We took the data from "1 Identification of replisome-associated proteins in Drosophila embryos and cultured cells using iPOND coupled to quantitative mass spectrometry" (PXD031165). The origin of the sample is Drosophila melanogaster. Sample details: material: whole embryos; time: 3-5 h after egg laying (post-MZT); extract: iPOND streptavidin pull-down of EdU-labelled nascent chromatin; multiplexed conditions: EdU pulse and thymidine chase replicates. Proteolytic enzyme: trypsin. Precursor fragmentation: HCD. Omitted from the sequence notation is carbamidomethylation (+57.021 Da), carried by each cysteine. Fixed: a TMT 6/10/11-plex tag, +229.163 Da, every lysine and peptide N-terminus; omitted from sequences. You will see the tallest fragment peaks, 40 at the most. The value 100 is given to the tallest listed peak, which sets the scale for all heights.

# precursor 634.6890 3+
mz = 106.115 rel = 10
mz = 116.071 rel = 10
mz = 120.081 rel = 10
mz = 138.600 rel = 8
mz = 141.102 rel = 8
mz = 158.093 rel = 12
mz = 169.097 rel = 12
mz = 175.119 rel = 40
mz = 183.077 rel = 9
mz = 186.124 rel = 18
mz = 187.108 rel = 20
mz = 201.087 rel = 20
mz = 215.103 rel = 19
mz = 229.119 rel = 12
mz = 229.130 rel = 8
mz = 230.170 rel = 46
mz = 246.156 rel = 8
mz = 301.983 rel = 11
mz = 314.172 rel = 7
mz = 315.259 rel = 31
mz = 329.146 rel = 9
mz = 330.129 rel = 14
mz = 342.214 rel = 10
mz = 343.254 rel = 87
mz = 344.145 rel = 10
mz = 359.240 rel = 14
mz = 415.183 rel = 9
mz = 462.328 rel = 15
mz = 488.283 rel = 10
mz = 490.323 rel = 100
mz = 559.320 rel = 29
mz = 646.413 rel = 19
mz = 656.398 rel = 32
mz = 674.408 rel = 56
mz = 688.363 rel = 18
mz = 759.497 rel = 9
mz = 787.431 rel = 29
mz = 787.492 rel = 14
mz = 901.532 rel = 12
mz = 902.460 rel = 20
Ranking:
  LFPSINVDVEAELAR: near certain
Mods: only the fixed ones
Theoretical neutral mass: 1901.0461 Da
Error: -0.5 ppm
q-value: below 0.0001
Stretches of unproven order: P3-S4
Identified fragments: 120.081 is imm(F); 158.093 is y_1-NH3; 175.119 is y_1; 183.077 is internal EA-H2O; 187.108 is internal VD-CO; 201.087 is internal EA; 215.103 is internal VD; 229.119 is internal VE; 229.130 is y_2-NH3; 230.170 is whole tag; 246.156 is y_2; 314.172 is internal VDV; 315.259 is a_1; 329.146 is internal NVD; 330.129 is internal EAE; 342.214 is y_3-NH3; 343.254 is b_1; 344.145 is internal DVE; 359.240 is y_3; 415.183 is internal DVEA; 462.328 is a_2; 488.283 is y_4; 490.323 is b_2; 559.320 is y_5; 646.413 is a_4; 656.398 is b_4-H2O; 674.408 is b_4; 688.363 is y_6; 759.497 is a_5; 787.431 is y_7; 787.492 is b_5; 901.532 is b_6; 902.460 is y_8